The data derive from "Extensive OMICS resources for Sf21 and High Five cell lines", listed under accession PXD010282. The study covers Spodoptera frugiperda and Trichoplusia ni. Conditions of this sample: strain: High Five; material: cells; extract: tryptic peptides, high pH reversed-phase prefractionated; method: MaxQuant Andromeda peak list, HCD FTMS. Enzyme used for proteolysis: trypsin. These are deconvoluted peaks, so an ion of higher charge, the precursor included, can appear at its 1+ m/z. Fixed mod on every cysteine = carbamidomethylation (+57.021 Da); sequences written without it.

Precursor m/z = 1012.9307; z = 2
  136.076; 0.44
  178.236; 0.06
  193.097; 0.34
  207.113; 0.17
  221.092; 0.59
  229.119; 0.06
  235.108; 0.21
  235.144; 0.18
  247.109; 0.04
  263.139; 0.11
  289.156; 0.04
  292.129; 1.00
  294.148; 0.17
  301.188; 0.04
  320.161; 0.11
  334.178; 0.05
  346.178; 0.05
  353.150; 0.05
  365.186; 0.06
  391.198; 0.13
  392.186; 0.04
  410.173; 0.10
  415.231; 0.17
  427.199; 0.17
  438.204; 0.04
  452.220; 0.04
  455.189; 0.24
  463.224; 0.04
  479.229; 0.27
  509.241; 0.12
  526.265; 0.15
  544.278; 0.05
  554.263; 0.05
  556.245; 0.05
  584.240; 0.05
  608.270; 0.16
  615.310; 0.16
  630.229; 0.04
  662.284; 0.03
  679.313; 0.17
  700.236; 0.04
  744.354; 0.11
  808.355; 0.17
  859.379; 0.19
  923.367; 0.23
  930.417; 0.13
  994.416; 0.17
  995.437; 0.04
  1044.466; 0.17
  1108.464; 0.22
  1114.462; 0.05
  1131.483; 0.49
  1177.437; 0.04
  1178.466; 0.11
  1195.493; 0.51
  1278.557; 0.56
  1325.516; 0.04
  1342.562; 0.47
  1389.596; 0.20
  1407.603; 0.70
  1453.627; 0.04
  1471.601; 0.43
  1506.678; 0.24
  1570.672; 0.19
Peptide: GYAYVEFSNADEAENAM[Oxidation]K (99%)
PTMs: oxidation on M17 | Elemental formula: C87H125N21O33S | Error: -0.0 ppm | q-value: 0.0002 | Neutral mass: 2023.847 Da
Marked peaks: y(2) (294.15) | y(3) (365.19) | y(4) (479.23) | y(5) (608.27) | y(6) (679.31) | y(7) (808.36) | y(9) (994.42) | y(10) (1108.46) | y(11) (1195.49) | y(12) (1342.56) | y(13) (1471.60) | y(14) (1570.67) | b(2) (221.09) | b(3) (292.13) | b(4) (455.19) | b(5) (554.26) | y(3)-CH4SO (301.19) | y(4)-CH4SO (415.23) | y(6)-CH4SO (615.31) | y(6)-NH3 (662.28) | y(7)-CH4SO (744.35) | y(8)-CH4SO (859.38) | y(9)-CH4SO (930.42) | y(10)-CH4SO (1044.47) | y(11)-NH3 (1178.47) | y(12)-CH4SO (1278.56) | y(13)-CH4SO (1407.60) | y(14)-CH4SO (1506.68) | a(2) (193.10) | a(4) (427.20) | a(5) (526.27) | int. YA-CO (207.11) | int. VE (229.12) | int. YA (235.11) | int. YV-CO (235.14) | int. YV (263.14) | int. AYV (334.18) | imm Y (136.08)